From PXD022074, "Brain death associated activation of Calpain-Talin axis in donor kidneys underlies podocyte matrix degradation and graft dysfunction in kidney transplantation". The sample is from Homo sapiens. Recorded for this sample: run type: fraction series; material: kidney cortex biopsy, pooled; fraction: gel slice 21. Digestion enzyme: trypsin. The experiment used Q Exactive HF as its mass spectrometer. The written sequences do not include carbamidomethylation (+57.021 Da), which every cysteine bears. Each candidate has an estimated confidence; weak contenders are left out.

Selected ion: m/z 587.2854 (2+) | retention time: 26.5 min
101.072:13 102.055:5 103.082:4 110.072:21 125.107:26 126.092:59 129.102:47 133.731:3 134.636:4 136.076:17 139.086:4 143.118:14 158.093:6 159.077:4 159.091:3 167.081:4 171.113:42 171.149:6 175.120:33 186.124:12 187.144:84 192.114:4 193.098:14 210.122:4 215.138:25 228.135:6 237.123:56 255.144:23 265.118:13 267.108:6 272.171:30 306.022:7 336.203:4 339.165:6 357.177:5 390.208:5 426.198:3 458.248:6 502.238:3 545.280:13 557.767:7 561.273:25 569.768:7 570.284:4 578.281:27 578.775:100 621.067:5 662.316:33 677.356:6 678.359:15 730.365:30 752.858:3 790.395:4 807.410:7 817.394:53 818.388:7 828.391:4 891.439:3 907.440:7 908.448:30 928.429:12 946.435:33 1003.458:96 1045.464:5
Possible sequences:
  [Acetyl]-KGESGQSWPR - 90%
Precursor error: -1.0 ppm
Explained intensity: 49%
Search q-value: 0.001
Source protein: Prostaglandin E synthase 3 (PTGES3, Q15185)
Organism: Homo sapiens
Precursor neutral mass: 1172.556 Da
Order taken from the database: G5-Q6
Peaks accounted for: immonium Q 101.072; immonium E 102.055; a1 143.118; y1-NH3 158.093; immonium W 159.091; b1 171.113; y1 175.120; b2-H2O 210.122; b2 228.135; y2-NH3 255.144; y2 272.171; b3-H2O 339.165; b3 357.177; b4-H2O 426.198; y3 458.248; y9^2 502.238; y4 545.280; p-H2O^2 578.281; p-NH3^2 578.775; y6 730.365; y7 817.394; y8-H2O 928.429; y8 946.435; y9 1003.458